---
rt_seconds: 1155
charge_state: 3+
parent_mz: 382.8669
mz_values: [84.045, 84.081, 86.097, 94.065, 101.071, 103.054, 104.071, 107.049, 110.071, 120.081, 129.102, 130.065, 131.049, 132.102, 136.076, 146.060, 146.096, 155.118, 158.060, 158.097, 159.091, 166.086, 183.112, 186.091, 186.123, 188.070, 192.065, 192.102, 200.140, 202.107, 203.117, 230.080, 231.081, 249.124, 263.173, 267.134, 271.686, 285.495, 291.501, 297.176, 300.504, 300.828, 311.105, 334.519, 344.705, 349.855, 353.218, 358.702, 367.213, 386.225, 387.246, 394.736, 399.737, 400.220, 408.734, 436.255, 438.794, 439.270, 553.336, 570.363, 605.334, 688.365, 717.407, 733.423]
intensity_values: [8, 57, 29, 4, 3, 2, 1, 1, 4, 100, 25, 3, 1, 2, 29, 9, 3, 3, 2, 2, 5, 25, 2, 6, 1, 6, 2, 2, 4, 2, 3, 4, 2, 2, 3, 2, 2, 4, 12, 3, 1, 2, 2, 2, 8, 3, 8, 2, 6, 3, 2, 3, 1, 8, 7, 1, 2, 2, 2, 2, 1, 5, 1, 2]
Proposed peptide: KAKEIYM[Oxidation]TF (0.99)
Elemental formula: C53H83N11O15S; Matched intensity: 60%; Cleavages seen: 5 of 8; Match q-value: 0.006; Protein: Regulator of G-protein signaling 10 (RGS10, O43665)
Fragment assignments: {"84.045": "immonium E-H2O", "84.081": "immonium K-NH3", "86.097": "immonium L/I", "120.081": "immonium F", "136.076": "immonium Y", "166.086": "y1", "183.112": "b2-NH3", "200.140": "b2", "249.124": "y2-H2O", "267.134": "y2", "311.105": "internal-YM[Oxidation]", "358.702": "b6-NH3++", "367.213": "b6++", "439.270": "b4-H2O", "553.336": "b5-NH3", "570.363": "b5", "733.423": "b6"}

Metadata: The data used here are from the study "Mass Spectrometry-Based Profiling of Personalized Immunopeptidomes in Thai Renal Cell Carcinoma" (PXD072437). The analysed material came from Homo sapiens. Was there a digestion step? No, the peptides were measured without protease treatment. Instrument used: Q Exactive HF.